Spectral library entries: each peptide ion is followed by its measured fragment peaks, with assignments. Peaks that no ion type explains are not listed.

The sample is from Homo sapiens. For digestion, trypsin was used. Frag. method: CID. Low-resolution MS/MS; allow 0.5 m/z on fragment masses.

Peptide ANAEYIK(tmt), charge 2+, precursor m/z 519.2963
186.16 [78] "b2"
257.19 [75] "b3"
368.22 [49] "b4-H2O"
369.20 [107] "b4-NH3"
376.30 [1000] "y1"
377.24 [128] "y1+i"
386.20 [251] "b4"
387.20 [28] "b4+i"
426.82 [96] "y5²⁺"
489.37 [808] "y2"
490.33 [130] "y2+i"
510.49 [298] "precursor-H2O²⁺"
531.20 [53] "b5-H2O"
532.16 [181] "b5-NH3"
533.22 [41] "b5-NH3+i"
549.24 [276] "b5"
550.19 [53] "b5+i"
644.18 [45] "b6-H2O"
645.22 [283] "b6-NH3"
646.32 [59] "b6-NH3+i"
652.35 [657] "y3"
653.40 [119] "y3+i"
662.22 [349] "b6"
663.23 [80] "b6+i"
781.59 [207] "y4"
852.47 [114] "y5"
853.48 [27] "y5+i"
Certainty: 99%

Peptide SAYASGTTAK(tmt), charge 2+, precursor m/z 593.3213
322.22 [77] "b3"
376.25 [367] "y1"
377.28 [35] "y1+i"
432.77 [27] "y7²⁺"
447.28 [393] "y2"
448.26 [58] "y2+i"
462.15 [35] "b5-H2O"
480.19 [89] "b5"
514.37 [145] "y8²⁺"
519.19 [44] "b6-H2O"
537.14 [57] "b6"
548.31 [235] "y3"
549.49 [49] "y3+i"
584.42 [1000] "precursor-H2O²⁺"
620.21 [85] "b7-H2O"
638.27 [81] "b7"
649.36 [113] "y4"
650.33 [25] "y4+i"
706.35 [173] "y5"
707.36 [45] "y5+i"
721.28 [134] "b8-H2O"
722.25 [27] "b8-H2O+i"
739.25 [118] "b8"
792.29 [122] "b9-H2O"
793.42 [195] "y6"
794.52 [53] "y6+i"
810.29 [118] "b9"
811.31 [44] "b9+i"
864.43 [55] "y7"
Certainty: 99%